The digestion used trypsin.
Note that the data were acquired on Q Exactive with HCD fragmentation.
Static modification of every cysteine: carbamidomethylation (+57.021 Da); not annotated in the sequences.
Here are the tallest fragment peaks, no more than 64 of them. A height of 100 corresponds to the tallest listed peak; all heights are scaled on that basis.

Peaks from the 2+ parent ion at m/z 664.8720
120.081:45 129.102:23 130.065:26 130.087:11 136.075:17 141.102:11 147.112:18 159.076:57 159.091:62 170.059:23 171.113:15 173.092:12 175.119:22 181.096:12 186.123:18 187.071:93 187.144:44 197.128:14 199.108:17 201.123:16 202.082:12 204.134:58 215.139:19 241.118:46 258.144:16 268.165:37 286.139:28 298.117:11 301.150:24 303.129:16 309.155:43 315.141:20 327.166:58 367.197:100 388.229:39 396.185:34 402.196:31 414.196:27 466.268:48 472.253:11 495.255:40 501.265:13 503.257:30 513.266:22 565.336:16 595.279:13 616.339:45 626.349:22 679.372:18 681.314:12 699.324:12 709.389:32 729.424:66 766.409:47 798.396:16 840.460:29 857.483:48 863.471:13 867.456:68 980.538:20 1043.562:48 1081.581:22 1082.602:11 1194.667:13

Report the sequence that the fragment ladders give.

The neutral mass is 1327.729 Da for the 2+ precursor at m/z 664.8720.

y series, C-terminal residue first, counted from water plus a proton (19.018):
y1 175.119: +156.101 = R
y3 388.229: +213.110 = tentatively G + R, or N + V, order unknown
y4 503.257: +115.028 = D
y5 616.339: +113.082 = L/I
y6 729.424: +113.085 = L/I
y7 857.483: +128.059 = Q
y8 1043.562: +186.079 = W
How far from the last y ion to MH+? 285.17 = a gap, left open

From a start of one proton (1.007), the b ions read from the N-terminal end:
b2 173.092: +172.085 = tentatively A + T, order unknown
b4 472.253: +299.161 = tentatively L/I + W, order unknown

Between the cleavages of b 173.092 and y 1043.562, by the precursor mass: 113.09 = L/I

What the steps support is [gap 172.085]LWQLLD[gap 213.110]R; they leave the rest open. L = Leu or Ile.

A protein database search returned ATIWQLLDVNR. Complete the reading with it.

The gap of 172.085 is AT, calculated 172.085.
The gap of 213.110 is VN, calculated 213.111.
Total: 1327.725 Da calculated, 1327.729 Da from the precursor.

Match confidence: near certain
Peak annotations:
159.091: immonium W
173.092: b(2)
175.119: y(1)
268.165: b(3)-18
388.229: y(3)
472.253: b(4)
503.257: y(4)
616.339: y(5)
729.424: y(6)
840.460: y(7)-17
857.483: y(7)
1043.562: y(8)